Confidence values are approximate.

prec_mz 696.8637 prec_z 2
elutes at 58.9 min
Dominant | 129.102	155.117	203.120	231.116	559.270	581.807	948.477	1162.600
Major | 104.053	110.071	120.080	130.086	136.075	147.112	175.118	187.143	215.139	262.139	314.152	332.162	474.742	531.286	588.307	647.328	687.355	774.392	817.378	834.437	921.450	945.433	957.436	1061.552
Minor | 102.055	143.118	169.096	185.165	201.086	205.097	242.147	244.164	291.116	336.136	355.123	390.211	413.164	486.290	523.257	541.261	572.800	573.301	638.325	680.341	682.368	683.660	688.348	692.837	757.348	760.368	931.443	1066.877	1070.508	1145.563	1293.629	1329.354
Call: VMTLNFKPAEDK (very strong)
Modified residues: none
Chemical formula: C62H101N15O19S
Precursor mass error: +0.7 ppm
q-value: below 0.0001
Identified fragments:
mz,ion
102.055,imm. E
104.053,imm. M
120.080,imm. F
129.102,y1-H2O
130.086,y1-NH3
147.112,y1
169.096,PA internal
187.143,TL-CO internal
201.086,AE internal
203.120,a2
215.139,TL internal
231.116,b2
262.139,y2
314.152,b3-H2O
332.162,b3
390.211,NFK internal
413.164,PAED internal
474.742,y8 2+
531.286,y9 2+
541.261,y5-H2O
559.270,y5
572.800,y10-H2O 2+
573.301,y10-NH3 2+
581.807,y10 2+
638.325,y11-H2O 2+
647.328,y11 2+
687.355,y6
688.348,prec-NH3 2+
834.437,y7
931.443,y8-NH3
948.477,y8
1061.552,y9
1162.600,y10
1293.629,y11

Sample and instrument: Sample: Marchantia polymorpha. Sample conditions: run type: fraction series; material: thallus with rhizoids; pooled conditions: Tak-1, Tak-2, Mpfer-1, Mpmri-1; extract: strong cation exchange fractionation; fraction: SCX fraction 8. Digestion enzyme: trypsin. Instrument and fragmentation method: Q Exactive Plus, HCD.